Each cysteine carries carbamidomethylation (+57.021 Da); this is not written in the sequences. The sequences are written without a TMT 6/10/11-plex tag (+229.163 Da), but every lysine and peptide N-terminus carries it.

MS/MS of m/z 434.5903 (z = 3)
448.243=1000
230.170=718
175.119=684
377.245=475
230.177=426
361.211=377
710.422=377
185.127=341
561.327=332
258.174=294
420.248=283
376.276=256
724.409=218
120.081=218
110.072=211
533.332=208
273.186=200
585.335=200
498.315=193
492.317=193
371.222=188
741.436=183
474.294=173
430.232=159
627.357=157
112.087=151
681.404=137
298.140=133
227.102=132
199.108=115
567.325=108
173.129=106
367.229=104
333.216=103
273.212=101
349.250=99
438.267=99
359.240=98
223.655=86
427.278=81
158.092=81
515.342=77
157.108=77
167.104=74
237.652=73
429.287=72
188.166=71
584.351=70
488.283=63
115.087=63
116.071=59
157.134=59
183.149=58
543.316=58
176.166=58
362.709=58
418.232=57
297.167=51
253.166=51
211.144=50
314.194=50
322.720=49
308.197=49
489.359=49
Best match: MSIPEALRR
P(correct): 99%
PTMs: only the fixed ones
Calculated monoisotopic mass: 1300.7488 Da
Precursor error: +0.2 ppm
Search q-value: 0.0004
Order not fixed by the main ion series: P4-E5, A6-R8
Marked peaks: imm. R-NH3 112.087 | y1-H2O+ 157.108 | internal AL-CO 157.134 | y1-NH3+ 158.092 | y1+ 175.119 | internal IP-CO 183.149 | internal AL 185.127 | internal PE-CO 199.108 | internal IP 211.144 | internal PE 227.102 | tag ion 230.170 | y4++ 258.174 | internal PEA 298.140 | y2-NH3+ 314.194 | a1+ 333.216 | b1+ 361.211 | y6-NH3++ 362.709 | y6++ 371.222 | a2+ 420.248 | y3-NH3+ 427.278 | b2-H2O+ 430.232 | b2+ 448.243 | y4-NH3+ 498.315 | y4+ 515.342 | a3+ 533.332 | b3-H2O+ 543.316 | b3+ 561.327 | internal PEALR 567.325 | y5-NH3+ 627.357 | y6-NH3+ 724.409 | y6+ 741.436

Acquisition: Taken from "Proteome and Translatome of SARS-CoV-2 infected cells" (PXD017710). Species: Homo sapiens. Conditions of this sample: run type: fraction series; material: cells; fraction: 7. Cleaved with trypsin. The spectra come from Q Exactive HF, and fragmentation was by HCD.